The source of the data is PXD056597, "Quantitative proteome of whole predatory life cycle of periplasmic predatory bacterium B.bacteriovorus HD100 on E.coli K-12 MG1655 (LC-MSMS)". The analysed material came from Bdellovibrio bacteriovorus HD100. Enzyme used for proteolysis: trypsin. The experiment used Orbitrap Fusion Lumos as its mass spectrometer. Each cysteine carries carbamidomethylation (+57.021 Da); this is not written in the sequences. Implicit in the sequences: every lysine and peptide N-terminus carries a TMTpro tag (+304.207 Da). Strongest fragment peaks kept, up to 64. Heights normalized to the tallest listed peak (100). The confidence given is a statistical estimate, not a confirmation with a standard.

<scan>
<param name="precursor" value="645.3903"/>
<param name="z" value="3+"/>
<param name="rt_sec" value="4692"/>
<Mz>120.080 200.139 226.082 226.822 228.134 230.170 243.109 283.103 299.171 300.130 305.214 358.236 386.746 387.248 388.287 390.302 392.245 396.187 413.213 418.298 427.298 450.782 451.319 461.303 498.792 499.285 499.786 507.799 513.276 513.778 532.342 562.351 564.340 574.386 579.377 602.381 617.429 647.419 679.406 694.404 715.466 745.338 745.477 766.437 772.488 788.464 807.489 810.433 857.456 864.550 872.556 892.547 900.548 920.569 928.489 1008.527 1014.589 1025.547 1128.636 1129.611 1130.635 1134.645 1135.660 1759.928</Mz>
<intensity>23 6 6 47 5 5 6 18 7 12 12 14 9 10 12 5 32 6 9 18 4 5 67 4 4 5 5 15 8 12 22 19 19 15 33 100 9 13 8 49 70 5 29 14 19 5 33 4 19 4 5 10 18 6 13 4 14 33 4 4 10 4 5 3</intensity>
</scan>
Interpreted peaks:
y1: 451.319
y2: 579.377
y3: 694.404
y4: 807.489
y5: 920.569
b1: 392.245
b3: 602.381
b4: 715.466
b5: 772.488
b6: 900.548
b7: 1014.589
y2-NH3: 562.351
a2: 461.303
a3: 574.386
a6: 872.556
internal NL-CO: 200.139
internal NL: 228.134
internal QN: 243.109
internal LGQ: 299.171
internal GQN: 300.130
internal LGQN: 413.213
cleaved tag: 305.214
Best hit: SPLLGQNLLDQK [99%]
Modified residues: only the fixed ones
Calculated mass: 1933.1494 Da
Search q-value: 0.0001